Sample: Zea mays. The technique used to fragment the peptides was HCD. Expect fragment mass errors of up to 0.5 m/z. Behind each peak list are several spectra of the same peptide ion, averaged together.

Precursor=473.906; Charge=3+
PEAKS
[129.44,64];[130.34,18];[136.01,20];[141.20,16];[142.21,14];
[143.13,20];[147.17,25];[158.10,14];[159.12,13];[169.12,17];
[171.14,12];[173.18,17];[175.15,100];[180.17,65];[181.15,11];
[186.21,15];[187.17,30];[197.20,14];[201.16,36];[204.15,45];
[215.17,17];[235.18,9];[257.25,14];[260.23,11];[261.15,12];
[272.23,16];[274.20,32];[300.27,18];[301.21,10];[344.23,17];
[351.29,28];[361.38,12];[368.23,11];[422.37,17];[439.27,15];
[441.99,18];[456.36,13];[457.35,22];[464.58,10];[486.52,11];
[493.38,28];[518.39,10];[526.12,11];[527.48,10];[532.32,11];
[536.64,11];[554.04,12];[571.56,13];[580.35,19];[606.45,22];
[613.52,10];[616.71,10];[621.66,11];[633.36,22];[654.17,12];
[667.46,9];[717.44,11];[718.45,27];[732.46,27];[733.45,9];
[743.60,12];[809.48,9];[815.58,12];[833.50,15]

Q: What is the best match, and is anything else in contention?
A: IM(ox)STNNHLAAFGK, secure

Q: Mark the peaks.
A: 204.15 y2 | 187.17 y2-17 | 493.38 y5 | 351.29 y3 | 147.17 y1 | 606.45 y6 | 580.35 y11^2+ | 422.37 y4 | 186.21 y2-18 | 654.17 y12^2+ | 261.15 b2 | 486.52 y9^2+ | 464.58 b8^2+